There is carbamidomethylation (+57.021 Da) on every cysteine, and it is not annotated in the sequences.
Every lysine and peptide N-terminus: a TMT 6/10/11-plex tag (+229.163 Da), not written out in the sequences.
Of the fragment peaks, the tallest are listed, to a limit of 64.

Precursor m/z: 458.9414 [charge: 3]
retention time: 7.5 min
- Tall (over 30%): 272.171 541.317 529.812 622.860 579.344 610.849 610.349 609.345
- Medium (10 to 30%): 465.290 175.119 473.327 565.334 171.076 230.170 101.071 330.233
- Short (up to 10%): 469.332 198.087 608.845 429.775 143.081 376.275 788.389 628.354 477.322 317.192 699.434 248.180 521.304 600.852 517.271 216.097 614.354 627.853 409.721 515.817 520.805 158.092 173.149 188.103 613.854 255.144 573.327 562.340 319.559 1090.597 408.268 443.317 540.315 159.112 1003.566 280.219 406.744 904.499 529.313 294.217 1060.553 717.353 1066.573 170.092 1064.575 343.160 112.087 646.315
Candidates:
1. KAAEAEAAR (confident, 99%)
Chemical formula: C53[13C]8H105N15[15N]2O18; Precursor mass error: -0.6 ppm; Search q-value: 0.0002; Protein: DUF1014-domain-containing protein (CTHT_0033130, G0S5J0); Residues: 27-35; Neutral mass: 1373.802 Da
Matched peaks: [(529.812, "b6++"), (465.290, "b5++"), (175.119, "y1"), (565.334, "b7++"), (230.170, "cleaved tag"), (429.775, "b4++"), (788.389, "y8"), (317.192, "y3"), (521.304, "b6-NH3++"), (600.852, "b8++"), (517.271, "y5"), (520.805, "b6-H2O++"), (158.092, "y1-NH3"), (294.217, "b1++"), (717.353, "y7"), (343.160, "internal AAEA"), (112.087, "R-NH3 immonium"), (646.315, "y6")]

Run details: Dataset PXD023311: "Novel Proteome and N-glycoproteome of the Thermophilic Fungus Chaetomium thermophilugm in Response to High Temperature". Source species: Thermochaetoides thermophila. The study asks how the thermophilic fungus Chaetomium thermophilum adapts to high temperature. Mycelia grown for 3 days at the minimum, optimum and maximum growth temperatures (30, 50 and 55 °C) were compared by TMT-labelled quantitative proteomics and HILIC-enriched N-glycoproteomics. Experimental condition: strain: CGMCC 3.17990; material: mycelium; medium: CCM medium; time: 3 days growth; temperature: 30, 50 and 55 °C mixed in one TMT set; fraction: 14. Digestion was done with trypsin. Fragmentation: HCD; instrument: Q Exactive Plus.